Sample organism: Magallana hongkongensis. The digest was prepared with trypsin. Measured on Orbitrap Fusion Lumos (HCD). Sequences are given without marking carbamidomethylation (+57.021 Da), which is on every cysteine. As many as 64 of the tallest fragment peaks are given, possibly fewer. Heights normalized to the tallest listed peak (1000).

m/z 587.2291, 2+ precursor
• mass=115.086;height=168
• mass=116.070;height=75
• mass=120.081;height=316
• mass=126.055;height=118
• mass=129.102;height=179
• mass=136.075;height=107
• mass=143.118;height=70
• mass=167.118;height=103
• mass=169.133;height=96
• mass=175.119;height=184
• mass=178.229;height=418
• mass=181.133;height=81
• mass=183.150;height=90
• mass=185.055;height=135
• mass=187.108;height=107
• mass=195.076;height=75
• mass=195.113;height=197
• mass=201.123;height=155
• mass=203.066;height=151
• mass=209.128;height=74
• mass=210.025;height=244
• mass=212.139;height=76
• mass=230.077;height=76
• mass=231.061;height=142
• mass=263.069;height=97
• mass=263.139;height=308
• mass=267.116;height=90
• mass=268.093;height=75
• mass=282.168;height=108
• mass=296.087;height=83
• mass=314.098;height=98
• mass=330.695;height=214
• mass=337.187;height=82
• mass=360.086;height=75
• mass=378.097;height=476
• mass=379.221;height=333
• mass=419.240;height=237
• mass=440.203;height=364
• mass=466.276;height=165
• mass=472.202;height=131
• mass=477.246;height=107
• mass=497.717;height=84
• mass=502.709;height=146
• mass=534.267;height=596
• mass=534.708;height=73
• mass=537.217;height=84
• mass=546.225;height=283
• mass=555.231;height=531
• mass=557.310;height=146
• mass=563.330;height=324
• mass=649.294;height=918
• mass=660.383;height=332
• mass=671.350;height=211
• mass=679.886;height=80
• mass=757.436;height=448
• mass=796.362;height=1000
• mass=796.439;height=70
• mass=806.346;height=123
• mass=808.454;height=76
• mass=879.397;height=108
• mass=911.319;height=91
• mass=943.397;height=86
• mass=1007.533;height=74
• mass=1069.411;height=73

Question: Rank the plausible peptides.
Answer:
- DDM(+15.99)FDDRPF	99%

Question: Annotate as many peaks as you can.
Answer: 120.081: imm. F, 203.066: a2, 231.061: b2, 263.139: y2, 314.098: b3-CH4SO, 360.086: b3-H2O, 378.097: b3, 419.240: y3, 440.203: y7-CH4SO^2, 472.202: y7^2, 534.267: y4, 555.231: prec-CH4SO^2, 649.294: y5, 796.362: y6, 879.397: y7-CH4SO, 911.319: b7, 943.397: y7